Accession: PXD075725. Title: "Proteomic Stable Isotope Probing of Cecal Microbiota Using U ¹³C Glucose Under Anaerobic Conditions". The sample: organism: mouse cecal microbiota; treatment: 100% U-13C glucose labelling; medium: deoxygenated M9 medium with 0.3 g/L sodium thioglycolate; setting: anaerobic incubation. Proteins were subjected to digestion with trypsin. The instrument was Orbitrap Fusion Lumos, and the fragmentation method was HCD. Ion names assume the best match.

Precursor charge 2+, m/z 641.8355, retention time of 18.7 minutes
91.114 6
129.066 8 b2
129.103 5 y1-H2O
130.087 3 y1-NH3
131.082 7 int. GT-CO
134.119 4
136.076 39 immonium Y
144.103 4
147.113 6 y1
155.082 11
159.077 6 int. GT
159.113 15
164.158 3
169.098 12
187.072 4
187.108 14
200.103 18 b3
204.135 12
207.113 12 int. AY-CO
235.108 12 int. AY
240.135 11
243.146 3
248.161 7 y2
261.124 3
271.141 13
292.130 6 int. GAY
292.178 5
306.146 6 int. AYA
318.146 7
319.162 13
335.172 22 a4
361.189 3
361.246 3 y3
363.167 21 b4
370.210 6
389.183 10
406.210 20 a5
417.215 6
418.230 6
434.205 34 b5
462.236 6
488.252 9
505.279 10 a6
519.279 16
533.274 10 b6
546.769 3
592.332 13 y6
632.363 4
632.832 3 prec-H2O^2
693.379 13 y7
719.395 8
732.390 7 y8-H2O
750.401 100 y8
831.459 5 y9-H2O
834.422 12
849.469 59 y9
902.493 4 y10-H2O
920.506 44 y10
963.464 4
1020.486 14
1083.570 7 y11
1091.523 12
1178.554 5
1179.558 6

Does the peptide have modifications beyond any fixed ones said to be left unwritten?
No reportable modification.

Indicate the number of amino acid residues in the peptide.
It has 14 residues.

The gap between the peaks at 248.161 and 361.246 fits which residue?
They sit 113.085 apart, and that matches leucine or isoleucine (L/I) (residue mass 113.084).

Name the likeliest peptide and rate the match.
AGAYAVGTGSSLTK
Confidence in the match: firm

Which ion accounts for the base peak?
The ion y8 gives the peak at m/z 750.401; it corresponds to the last 8 residues (GTGSSLTK), charge 1+.

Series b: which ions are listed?
b2, b3, b4, b5 and b6.

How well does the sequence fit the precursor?
Compared with the calculated m/z (641.8355), the error amounts to 0.0 ppm.